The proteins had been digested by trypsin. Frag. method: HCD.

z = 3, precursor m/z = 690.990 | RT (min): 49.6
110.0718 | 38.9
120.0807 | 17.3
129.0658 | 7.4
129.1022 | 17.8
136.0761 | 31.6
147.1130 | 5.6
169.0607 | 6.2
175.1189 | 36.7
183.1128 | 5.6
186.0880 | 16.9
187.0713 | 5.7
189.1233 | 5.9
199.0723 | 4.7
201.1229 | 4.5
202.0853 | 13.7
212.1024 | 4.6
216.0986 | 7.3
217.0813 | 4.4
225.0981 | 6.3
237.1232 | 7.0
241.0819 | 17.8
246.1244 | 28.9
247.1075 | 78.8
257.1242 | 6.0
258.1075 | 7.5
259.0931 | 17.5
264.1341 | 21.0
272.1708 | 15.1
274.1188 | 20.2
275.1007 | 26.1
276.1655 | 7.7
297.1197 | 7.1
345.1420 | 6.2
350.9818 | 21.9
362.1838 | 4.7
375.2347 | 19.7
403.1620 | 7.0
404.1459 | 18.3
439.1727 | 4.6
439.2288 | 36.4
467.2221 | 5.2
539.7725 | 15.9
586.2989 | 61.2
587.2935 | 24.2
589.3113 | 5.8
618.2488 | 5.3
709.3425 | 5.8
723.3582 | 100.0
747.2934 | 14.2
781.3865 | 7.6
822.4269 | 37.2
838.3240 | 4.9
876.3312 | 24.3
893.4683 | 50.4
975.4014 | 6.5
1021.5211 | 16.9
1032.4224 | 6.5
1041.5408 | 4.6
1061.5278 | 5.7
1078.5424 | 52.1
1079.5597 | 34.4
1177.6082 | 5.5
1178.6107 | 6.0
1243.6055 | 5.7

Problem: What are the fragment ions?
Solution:
110.0718,H immonium
120.0807,F immonium
136.0761,Y immonium
175.1189,y1
186.0880,internal GQ
199.0723,internal ES-H2O
216.0986,internal SQ
217.0813,internal ES
241.0819,internal EE-H2O
257.1242,internal GQA
258.1075,internal QE
259.0931,internal EE
264.1341,a2
274.1188,b2-H2O
275.1007,b2-NH3
276.1655,y2
345.1420,internal ESQ
362.1838,y5 2+
403.1620,b3-H2O
404.1459,b3-NH3
439.2288,y3
539.7725,y9 2+
586.2989,y4
589.3113,y10 2+
618.2488,b5-H2O
709.3425,y12-H2O 2+
723.3582,y5
747.2934,b6-H2O
822.4269,y6
876.3312,b7-H2O
893.4683,y7
975.4014,b8-H2O
1021.5211,y8
1032.4224,b9-H2O
1061.5278,y9-NH3
1078.5424,y9
1177.6082,y10
1178.6107,y10 isotope

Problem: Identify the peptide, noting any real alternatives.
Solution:
1) QYESQEEVGQAVHFYTR | very high, 99%

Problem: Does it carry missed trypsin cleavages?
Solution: Missed cleavages: none.